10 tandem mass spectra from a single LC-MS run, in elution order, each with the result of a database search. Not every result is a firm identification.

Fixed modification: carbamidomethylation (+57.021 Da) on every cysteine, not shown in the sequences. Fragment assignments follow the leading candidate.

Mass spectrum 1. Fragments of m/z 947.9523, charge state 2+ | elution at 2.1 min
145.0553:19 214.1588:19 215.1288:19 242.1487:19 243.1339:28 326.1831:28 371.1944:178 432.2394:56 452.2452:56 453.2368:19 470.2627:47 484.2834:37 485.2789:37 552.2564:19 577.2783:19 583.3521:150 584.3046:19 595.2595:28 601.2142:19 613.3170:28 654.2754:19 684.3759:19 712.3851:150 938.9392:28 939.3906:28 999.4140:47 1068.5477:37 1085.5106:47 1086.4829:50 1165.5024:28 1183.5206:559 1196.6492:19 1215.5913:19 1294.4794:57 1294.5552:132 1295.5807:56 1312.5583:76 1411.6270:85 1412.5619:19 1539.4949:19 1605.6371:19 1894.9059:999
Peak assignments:
y4 432.2394
y10 1086.4829
y11 1183.5206
y12 1312.5583
y13 1411.6270
b2 243.1339
b3 371.1944
b4 484.2834
b5 583.3521
b6 712.3851
y5-H2O 595.2595
y11-H2O 1165.5024
y12-H2O 1294.5552
precursor-H2O++ 938.9392
precursor 1894.9059
int QL 242.1487
int EQLV 470.2627
Call: IEQLVEPSPTTST[+79.9663]PTSK (0.35); else IEQLVEPSPTTS[+79.9663]TPTSK (0.20); else IEQLVEPS[+79.9663]PTTSTPTSK (0.15); else IEQLVEPSPTT[+79.9663]STPTSK (0.10)

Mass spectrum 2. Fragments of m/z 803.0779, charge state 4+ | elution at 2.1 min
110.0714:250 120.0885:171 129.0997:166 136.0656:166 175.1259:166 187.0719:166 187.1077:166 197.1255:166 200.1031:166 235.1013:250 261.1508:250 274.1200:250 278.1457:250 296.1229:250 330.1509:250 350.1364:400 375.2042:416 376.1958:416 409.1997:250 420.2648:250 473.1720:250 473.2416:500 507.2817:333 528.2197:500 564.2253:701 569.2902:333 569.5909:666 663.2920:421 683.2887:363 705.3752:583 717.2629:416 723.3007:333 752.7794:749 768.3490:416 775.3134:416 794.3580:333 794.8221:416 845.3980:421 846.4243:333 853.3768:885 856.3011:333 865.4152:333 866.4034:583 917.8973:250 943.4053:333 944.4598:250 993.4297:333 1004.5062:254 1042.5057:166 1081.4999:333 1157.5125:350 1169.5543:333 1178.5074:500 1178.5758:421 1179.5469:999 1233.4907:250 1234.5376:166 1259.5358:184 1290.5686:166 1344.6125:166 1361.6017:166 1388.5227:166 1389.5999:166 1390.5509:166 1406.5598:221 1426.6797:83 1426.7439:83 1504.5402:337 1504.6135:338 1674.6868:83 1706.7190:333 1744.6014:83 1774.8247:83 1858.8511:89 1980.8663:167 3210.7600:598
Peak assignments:
y2 261.1508
y4 473.2416
y7 768.3490
y8 865.4152
y10 1081.4999
y16++ 853.3768
y19 1980.8663
b12++ 717.2629
b13 1504.5402
b13++ 752.7794
y12-NH3 1290.5686
imm H 110.0714
Call: NPSY[+79.9663]NHTTSM[+15.9949]FGAPPM[+15.9949]GEPSEPSAHPDNK (0.55); else NPS[+79.9663]YNHTTSM[+15.9949]FGAPPM[+15.9949]GEPSEPSAHPDNK (0.10); else NPSYNHTTS[+79.9663]M[+15.9949]FGAPPM[+15.9949]GEPSEPSAHPDNK (0.10); else NPSYNHT[+79.9663]TSM[+15.9949]FGAPPM[+15.9949]GEPSEPSAHPDNK (0.05)

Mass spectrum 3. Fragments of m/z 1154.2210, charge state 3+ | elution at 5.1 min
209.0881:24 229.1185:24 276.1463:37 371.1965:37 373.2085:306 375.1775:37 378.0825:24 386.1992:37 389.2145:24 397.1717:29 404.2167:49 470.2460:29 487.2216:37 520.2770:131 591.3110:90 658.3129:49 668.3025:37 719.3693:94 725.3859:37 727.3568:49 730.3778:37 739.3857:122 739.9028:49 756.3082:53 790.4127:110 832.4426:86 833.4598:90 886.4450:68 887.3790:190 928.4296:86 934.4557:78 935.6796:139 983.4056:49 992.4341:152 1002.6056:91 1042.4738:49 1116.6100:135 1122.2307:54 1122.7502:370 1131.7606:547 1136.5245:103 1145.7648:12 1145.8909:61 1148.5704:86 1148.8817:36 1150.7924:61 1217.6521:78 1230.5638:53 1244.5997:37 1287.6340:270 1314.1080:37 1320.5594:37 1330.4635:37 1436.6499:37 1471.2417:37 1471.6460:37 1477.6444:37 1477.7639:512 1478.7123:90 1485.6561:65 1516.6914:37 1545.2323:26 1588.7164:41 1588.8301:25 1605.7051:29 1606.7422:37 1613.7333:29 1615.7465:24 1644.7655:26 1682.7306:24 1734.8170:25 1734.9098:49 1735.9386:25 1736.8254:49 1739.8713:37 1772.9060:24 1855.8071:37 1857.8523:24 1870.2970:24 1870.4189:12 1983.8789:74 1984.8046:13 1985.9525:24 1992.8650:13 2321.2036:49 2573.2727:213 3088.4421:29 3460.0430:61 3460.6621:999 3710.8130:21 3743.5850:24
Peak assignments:
y3 373.2085
y4 520.2770
y5 591.3110
y7 719.3693
y8 832.4426
y11 1116.6100
y12 1217.6521
y14 1477.7639
y14++ 739.3857
y21 2321.2036
y22++ 1244.5997
b9 886.4450
b14 1485.6561
b17 1855.8071
b17++ 928.4296
b18 1983.8789
b18++ 992.4341
b29 3088.4421
y14-H2O++ 730.3778
y15-NH3 1588.8301
b7-H2O 668.3025
b13-H2O 1320.5594
precursor 3460.6621
Call: GHIGYGTTVSS[+79.9663]PTFQLEQPYTNGLIGAAFPEK (0.70); else GHIGYGTTVS[+79.9663]SPTFQLEQPYTNGLIGAAFPEK (0.15)

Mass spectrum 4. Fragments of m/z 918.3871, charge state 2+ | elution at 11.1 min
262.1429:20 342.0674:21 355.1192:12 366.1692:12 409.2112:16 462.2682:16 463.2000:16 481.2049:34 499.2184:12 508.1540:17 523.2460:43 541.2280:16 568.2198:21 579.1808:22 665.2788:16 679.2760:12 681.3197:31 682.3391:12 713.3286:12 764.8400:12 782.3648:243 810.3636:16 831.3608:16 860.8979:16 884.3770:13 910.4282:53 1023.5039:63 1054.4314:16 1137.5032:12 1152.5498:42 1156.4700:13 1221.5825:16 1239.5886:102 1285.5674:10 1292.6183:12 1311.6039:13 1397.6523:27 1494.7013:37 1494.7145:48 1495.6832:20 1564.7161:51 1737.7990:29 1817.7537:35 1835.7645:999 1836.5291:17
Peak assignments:
y2 262.1429
y3 409.2112
y4 523.2460
y6 681.3197
y7 782.3648
y8 910.4282
y9 1023.5039
y10 1152.5498
y11 1239.5886
y13 1397.6523
y14 1494.7013
y15++ 831.3608
b3 342.0674
y11-H2O 1221.5825
y12-H2O 1292.6183
b5-H2O 508.1540
b6-H3PO4 499.2184
b6-H2O 579.1808
precursor 1835.7645
Call: SSS[+79.9663]PSASELQTSANFDK (0.85); else SS[+79.9663]SPSASELQTSANFDK (0.05); else S[+79.9663]SSPSASELQTSANFDK (0.05)
PTMs: phosphorylation on S3 | Bond coverage: 12 of 16

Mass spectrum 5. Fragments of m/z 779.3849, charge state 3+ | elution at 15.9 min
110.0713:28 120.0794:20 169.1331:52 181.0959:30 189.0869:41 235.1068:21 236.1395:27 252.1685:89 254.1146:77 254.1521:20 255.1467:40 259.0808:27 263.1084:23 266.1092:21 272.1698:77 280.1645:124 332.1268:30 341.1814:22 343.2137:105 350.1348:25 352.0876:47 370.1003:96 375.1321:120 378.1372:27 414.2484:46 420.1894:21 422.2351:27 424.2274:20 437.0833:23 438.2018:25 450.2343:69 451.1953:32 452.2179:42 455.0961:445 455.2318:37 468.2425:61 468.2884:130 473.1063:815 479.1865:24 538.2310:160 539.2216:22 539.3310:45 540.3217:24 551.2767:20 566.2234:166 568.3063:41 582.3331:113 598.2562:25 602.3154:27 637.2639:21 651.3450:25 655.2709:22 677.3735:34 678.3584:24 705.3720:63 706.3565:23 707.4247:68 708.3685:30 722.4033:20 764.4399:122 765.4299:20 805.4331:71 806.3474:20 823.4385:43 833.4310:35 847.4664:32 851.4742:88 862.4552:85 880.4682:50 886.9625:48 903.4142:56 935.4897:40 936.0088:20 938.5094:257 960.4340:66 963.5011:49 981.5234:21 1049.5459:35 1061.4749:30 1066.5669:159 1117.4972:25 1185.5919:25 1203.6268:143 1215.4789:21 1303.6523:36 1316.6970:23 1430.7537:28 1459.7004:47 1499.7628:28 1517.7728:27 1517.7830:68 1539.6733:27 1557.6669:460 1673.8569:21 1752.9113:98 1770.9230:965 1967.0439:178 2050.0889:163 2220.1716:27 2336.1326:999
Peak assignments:
y2 272.1698
y4 468.2884
y5 539.3310
y7 707.4247
y8 764.4399
y9 851.4742
y10 938.5094
y11 1066.5669
y12 1203.6268
y12++ 602.3154
y13 1316.6970
y14 1430.7537
y15 1517.7830
y17 1673.8569
y18 1770.9230
y19++ 935.4897
y20 1967.0439
b2 189.0869
b3 370.1003
b5 566.2234
y2-NH3 255.1467
y11-NH3 1049.5459
y15-H2O 1499.7628
y18-H2O 1752.9113
y21-H3PO4 2050.0889
b3-H2O 352.0876
b5-H3PO4 468.2425
a5 538.2310
precursor 2336.1326
int VPG 254.1521
int PGVS 341.1814
int TT[+79.9663]PV 479.1865
int PGVSNL 568.3063
imm H 110.0713
Call: STT[+79.9663]PVPGVSNLHQSSGPAAPVPR (0.85); else S[+79.9663]TTPVPGVSNLHQSSGPAAPVPR (0.10)
PTMs: phosphorylation on T3 | Bond coverage: 17 of 22

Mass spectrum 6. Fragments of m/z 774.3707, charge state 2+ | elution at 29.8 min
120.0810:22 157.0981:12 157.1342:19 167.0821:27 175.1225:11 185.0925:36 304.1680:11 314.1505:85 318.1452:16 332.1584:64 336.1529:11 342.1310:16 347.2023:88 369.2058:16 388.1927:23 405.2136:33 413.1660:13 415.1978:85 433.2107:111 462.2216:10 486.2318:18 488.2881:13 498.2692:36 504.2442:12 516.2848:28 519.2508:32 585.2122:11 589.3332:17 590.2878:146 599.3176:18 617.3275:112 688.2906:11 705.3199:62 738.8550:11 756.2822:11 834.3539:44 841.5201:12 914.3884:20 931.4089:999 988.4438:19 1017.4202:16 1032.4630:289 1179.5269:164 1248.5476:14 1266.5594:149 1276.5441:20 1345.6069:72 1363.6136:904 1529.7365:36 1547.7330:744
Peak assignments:
y3 347.2023
y4 462.2216
y5 519.2508
y6 590.2878
y7 705.3199
y8 834.3539
y9 931.4089
y10 1032.4630
y11 1179.5269
y12 1266.5594
y13 1363.6136
y14++ 738.8550
b5 516.2848
b6 617.3275
y7-NH3 688.2906
y9-NH3 914.3884
y12-H2O 1248.5476
y13-H2O 1345.6069
b5-H2O 498.2692
b6-H2O 599.3176
a2 157.1342
a5 488.2881
a6 589.3332
precursor 1547.7330
int PS-CO 157.0981
int PS-H2O 167.0821
int PS 185.0925
int PSF-H2O 314.1505
int SFT-H2O 318.1452
int PSF 332.1584
int SFT 336.1529
int PED 342.1310
int PEDA 413.1660
int PSFT 433.2107
int PEDAGD 585.2122
imm F 120.0810
Call: ALPSFTPEDAGDATR (0.99)
PTMs: none | Bond coverage: 12 of 14

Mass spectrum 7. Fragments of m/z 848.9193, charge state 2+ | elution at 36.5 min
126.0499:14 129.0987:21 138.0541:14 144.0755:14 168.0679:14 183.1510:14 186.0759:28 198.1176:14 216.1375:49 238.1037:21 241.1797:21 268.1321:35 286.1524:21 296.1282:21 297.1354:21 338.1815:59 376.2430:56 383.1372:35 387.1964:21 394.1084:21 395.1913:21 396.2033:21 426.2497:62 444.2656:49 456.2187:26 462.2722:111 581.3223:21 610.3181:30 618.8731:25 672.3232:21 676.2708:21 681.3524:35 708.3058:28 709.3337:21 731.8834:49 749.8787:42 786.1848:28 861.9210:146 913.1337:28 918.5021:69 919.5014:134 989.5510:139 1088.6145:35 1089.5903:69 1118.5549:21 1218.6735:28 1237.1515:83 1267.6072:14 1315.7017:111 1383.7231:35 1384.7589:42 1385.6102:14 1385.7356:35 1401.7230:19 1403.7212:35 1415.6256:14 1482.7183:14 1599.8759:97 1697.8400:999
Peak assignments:
y2 338.1815
y7 918.5021
y8 989.5510
y9 1088.6145
b2 216.1375
b3 383.1372
b6 708.3058
y12-H3PO4 1383.7231
b6-H3PO4 610.3181
b7-H3PO4 681.3524
Call: SKS[+79.9663]PEVAPLQLEYR (0.80); else S[+79.9663]KSPEVAPLQLEYR (0.10)

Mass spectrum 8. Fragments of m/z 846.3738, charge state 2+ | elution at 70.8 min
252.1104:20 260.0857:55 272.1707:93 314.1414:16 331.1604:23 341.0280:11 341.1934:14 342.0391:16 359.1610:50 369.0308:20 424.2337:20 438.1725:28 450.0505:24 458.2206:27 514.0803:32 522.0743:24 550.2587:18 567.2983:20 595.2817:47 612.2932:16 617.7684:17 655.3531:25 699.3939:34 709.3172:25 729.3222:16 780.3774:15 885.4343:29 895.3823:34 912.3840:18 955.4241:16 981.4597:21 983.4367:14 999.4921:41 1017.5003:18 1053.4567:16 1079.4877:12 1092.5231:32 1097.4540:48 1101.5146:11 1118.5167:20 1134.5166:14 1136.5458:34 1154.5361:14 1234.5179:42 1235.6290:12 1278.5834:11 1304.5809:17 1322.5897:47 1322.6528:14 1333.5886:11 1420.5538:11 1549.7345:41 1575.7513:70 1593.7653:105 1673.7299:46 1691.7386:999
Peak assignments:
y2 272.1707
y8 912.3840
y9 983.4367
y10 1097.4540
y11 1234.5179
y11++ 617.7684
y12 1333.5886
b3 260.0857
b4 359.1610
b5 458.2206
b6 595.2817
b7 709.3172
b8 780.3774
b9 895.3823
b11 1053.4567
b14 1420.5538
y3-H3PO4 341.1934
y9-H3PO4 885.4343
y10-H3PO4 999.4921
y11-H3PO4 1136.5458
y12-H3PO4 1235.6290
b12-H2O 1134.5166
b14-H3PO4 1322.5897
a4 331.1604
precursor 1691.7386
int HNAD 438.1725
Call: SGDVVHNADGTVTS[+79.9663]PR (0.95)
PTMs: phosphorylation on S14 | Bond coverage: 9 of 15

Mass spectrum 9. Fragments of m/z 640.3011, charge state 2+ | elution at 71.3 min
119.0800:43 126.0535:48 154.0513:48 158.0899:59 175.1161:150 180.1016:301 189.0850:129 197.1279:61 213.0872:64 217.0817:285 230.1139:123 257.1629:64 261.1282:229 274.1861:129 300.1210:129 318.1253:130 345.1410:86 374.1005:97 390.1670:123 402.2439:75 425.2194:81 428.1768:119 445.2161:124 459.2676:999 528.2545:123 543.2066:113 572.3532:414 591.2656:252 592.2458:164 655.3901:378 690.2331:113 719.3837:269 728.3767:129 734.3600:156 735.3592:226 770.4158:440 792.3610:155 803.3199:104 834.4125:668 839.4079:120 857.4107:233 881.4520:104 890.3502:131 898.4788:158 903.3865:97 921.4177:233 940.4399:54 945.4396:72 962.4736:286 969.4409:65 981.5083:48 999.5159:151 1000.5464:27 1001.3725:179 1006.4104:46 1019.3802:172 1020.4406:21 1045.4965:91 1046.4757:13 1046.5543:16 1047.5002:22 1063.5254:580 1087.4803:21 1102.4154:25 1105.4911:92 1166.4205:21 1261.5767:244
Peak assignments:
y1 175.1161
y2 274.1861
y3 402.2439
y4 459.2676
y5 572.3532
y6 719.3837
y7 834.4125
y8 962.4736
y9 1063.5254
b2 217.0817
b3 318.1253
b9 1006.4104
b10 1105.4911
y1-NH3 158.0899
y2-NH3 257.1629
y6-CH4SO 655.3901
y7-CH4SO 770.4158
y8-CH4SO 898.4788
y8-NH3 945.4396
y9-CH4SO 999.5159
y9-H2O 1045.4965
y9-NH3 1046.4757
b3-H2O 300.1210
b4-H2O 428.1768
b5-H2O 543.2066
b6-H2O 690.2331
b7-H2O 803.3199
b10-H2O 1087.4803
a2 189.0850
int TQ 230.1139
int M[+15.9949]I 261.1282
int TQD 345.1410
Call: SETQDM[+15.9949]IGQVR (0.99)
PTMs: oxidation on M6 | Bond coverage: 9 of 10

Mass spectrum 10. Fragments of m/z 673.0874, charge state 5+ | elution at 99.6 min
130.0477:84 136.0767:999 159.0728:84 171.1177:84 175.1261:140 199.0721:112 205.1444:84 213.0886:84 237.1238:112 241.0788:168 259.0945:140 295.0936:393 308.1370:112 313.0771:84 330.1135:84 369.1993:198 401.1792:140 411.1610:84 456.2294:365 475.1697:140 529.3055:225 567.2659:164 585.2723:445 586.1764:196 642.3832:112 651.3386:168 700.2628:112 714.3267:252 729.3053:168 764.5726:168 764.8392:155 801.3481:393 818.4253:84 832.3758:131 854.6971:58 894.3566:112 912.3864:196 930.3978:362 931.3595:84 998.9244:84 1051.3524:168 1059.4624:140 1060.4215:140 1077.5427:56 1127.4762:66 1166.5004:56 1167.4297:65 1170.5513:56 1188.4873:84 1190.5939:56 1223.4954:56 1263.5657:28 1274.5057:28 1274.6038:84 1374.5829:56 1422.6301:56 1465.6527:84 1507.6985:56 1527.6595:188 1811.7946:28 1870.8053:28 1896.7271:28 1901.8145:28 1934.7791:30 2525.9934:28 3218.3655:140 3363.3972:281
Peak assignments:
y3 369.1993
y4 456.2294
y5 585.2723
y6 714.3267
y7 801.3481
y7++ 401.1792
y8 930.3978
y10 1188.4873
y26++ 1527.6595
y5-H2O 567.2659
y8-H2O 912.3864
y16-H2O 1870.8053
int EE 259.0945
int ESGH 411.1610
int EEES 475.1697
imm Y 136.0767
Call: SGYGEEEESGYREPKPTYNEEESEESGHR (0.90)
PTMs: none | Bond coverage: 8 of 28

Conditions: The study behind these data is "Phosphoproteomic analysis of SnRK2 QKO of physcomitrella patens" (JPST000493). Sample conditions: organism: Physcomitrella patens. The proteins underwent trypsin digestion. Instrument used: TripleTOF 5600.